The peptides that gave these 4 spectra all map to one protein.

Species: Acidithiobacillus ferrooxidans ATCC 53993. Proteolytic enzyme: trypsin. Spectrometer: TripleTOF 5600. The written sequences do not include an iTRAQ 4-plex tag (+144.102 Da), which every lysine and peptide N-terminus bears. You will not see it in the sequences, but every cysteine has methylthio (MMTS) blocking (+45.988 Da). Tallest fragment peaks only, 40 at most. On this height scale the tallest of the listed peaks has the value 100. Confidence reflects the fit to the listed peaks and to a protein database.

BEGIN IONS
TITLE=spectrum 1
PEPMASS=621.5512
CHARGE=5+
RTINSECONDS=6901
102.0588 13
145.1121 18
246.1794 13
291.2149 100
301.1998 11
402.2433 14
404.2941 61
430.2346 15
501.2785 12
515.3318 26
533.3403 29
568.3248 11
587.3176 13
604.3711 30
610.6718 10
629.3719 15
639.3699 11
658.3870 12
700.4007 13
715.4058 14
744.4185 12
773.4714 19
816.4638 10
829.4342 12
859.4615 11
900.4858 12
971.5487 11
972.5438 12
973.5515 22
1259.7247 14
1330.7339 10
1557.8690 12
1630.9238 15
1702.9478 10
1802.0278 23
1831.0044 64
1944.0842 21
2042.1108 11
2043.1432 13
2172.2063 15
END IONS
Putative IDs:
1. EGVAKAEAESVKAQLVEAGAEAEIK (prob. 0.99)
Peak labels:
- y1+, 291.2149
- b14+, 1831.0044
- y2+, 404.2941
- y4+, 604.3711
- y3+, 533.3403
- y3-H2O+, 515.3318
- b7+, 973.5515
- b15+, 1944.0842
- b5+, 773.4714
- b3+, 430.2346
- b17+, 2172.2063
- a3+, 402.2433
- y5-H2O+, 715.4058
- b9++, 587.3176
- b16+, 2043.1432
- b15++, 972.5438
- b4+, 501.2785
- y17-H2O+, 2042.1108
- b13+++, 568.3248
- b12++, 816.4638
- b13+, 1702.9478

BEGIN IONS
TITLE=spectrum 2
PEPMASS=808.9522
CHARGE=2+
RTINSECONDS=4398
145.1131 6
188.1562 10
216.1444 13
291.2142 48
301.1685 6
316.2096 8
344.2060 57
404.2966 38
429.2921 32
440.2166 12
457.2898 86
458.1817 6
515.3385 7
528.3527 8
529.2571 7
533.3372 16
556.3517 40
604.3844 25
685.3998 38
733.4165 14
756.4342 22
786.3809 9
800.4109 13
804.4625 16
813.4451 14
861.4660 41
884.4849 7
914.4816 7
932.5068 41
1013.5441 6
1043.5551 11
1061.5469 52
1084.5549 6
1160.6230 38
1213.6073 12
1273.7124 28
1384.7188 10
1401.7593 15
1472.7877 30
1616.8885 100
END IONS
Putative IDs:
1. AQLVEAGAEAEIK (prob. 0.99)
Peak labels:
- b3+, 457.2898
- b2+, 344.2060
- y9+, 1061.5469
- y1+, 291.2142
- y8+, 932.5068
- y7+, 861.4660
- b4+, 556.3517
- b5+, 685.3998
- y10+, 1160.6230
- y2+, 404.2966
- a3+, 429.2921
- y11+, 1273.7124
- y4+, 604.3844
- b6+, 756.4342
- y3+, 533.3372
- y6+, 804.4625
- y12+, 1401.7593
- y5+, 733.4165
- b7+, 813.4451
- b1+, 216.1444
- b11+, 1213.6073
- y9-H2O+, 1043.5551
- y12-NH3+, 1384.7188
- a2+, 316.2096
- b8+, 884.4849
- y3-H2O+, 515.3385
- b10+, 1084.5549
- b9+, 1013.5441

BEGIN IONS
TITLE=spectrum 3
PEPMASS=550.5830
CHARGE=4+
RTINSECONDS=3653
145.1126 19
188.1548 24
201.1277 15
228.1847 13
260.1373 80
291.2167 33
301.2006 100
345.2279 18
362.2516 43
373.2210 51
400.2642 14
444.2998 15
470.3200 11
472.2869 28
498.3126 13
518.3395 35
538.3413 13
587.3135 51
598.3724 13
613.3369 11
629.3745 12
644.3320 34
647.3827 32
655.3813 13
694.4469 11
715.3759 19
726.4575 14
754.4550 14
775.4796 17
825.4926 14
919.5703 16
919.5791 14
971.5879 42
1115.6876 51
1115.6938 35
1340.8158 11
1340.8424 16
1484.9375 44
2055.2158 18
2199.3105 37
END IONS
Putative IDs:
1. DLVDGAPKPVKEGVAK (prob. 0.99)
Peak labels:
- b1+, 260.1373
- b4+, 587.3135
- b2+, 373.2210
- y10+, 1484.9375
- y2+, 362.2516
- prec+, 2199.3105
- y8+, 1115.6938
- y4+, 518.3395
- b5+, 644.3320
- y1+, 291.2167
- y5+, 647.3827
- b3+, 472.2869
- b6+, 715.3759
- a2+, 345.2279
- a3+, 444.2998
- int(PVKEGV), 754.4550
- y6+, 919.5791
- int(GAPK), 498.3126
- y12+++, 538.3413
- y5-H2O+, 629.3745
- y9++, 694.4469

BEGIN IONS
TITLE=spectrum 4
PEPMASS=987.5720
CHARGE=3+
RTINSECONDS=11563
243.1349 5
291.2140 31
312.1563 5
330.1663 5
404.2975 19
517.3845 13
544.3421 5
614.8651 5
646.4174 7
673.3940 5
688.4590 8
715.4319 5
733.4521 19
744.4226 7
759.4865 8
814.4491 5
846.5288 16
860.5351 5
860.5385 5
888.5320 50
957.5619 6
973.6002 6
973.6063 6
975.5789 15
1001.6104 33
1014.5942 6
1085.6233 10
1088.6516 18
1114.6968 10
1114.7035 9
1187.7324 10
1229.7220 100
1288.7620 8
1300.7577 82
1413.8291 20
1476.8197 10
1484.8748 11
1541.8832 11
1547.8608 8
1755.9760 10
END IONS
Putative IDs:
1. ALSKAEILDAIAGMTVLELSELIK (prob. 0.99)
Peak labels:
- b9+, 1229.7220
- b10+, 1300.7577
- b6+, 888.5320
- b7+, 1001.6104
- y1+, 291.2140
- b11+, 1413.8291
- y2+, 404.2975
- y5+, 733.4521
- y8+, 1088.6516
- y6+, 846.5288
- y7+, 975.5789
- y3+, 517.3845
- b12+, 1484.8748
- b13+, 1541.8832
- y12+, 1476.8197
- b15-H2O+, 1755.9760
- y9+, 1187.7324
- b8+, 1114.7035
- b4+, 688.4590
- b5+, 759.4865
- y10+, 1288.7620
- y13+, 1547.8608
- y4+, 646.4174
- y7-H2O+, 957.5619
- y5-H2O+, 715.4319
- a6+, 860.5351

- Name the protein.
  Large ribosomal subunit protein bL12 (rplL, B5ELX1).

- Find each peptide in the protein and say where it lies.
  ALSKAEILDAIAGMTVLELSELIK (2-25), DLVDGAPKPVKEGVAK (93-108), EGVAKAEAESVKAQLVEAGAEAEIK (104-128), AQLVEAGAEAEIK (116-128).

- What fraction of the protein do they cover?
  They cover 60 of 128 residues (47%).